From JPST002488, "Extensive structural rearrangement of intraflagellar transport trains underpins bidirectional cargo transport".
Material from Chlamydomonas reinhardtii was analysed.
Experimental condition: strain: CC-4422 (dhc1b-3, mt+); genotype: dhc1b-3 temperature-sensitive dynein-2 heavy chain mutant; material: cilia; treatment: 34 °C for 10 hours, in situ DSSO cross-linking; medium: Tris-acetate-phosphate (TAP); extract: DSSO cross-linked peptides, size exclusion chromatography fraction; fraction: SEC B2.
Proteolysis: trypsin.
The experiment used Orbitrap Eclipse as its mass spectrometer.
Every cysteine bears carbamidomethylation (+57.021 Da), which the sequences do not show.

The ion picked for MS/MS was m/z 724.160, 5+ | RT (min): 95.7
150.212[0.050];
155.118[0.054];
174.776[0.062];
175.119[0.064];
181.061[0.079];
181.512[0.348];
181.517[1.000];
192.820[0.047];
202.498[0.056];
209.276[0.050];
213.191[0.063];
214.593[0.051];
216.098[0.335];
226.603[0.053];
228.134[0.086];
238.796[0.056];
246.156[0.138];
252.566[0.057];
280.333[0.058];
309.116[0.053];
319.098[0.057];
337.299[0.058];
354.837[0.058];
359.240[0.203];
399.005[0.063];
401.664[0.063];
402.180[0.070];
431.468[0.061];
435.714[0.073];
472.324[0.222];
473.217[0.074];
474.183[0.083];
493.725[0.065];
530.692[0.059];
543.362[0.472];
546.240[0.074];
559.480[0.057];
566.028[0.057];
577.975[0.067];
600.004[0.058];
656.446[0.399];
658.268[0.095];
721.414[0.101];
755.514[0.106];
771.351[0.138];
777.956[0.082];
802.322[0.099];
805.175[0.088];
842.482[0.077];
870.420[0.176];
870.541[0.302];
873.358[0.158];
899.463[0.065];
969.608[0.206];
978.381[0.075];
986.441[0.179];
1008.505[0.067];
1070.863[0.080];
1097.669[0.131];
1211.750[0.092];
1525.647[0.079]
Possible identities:
1. SQPSDDTAALVQGM[Oxidation]TASEQELACLQVDVLALLAR (99%)
Monoisotopic mass: 3615.7760 Da; Measured neutral mass: 3615.764 Da; Order not fixed by the main ion series: S1-Q2, P3-A8, V11-Q19, A22-L24
Annotation: 175.119 y1+ | 216.098 b2+ | 228.134 internal-VQ | 246.156 y2+ | 359.240 y3+ | 402.180 internal-CLQ | 472.324 y4+ | 473.217 internal-ACLQ | 474.183 internal-SEQE | 543.362 y5+ | 656.446 y6+ | 721.414 y13++ | 755.514 y7+ | 777.956 y14++ | 802.322 b8+ | 842.482 y15++ | 870.541 y8+ | 873.358 b9+ | 969.608 y9+ | 986.441 b10+ | 1097.669 y10+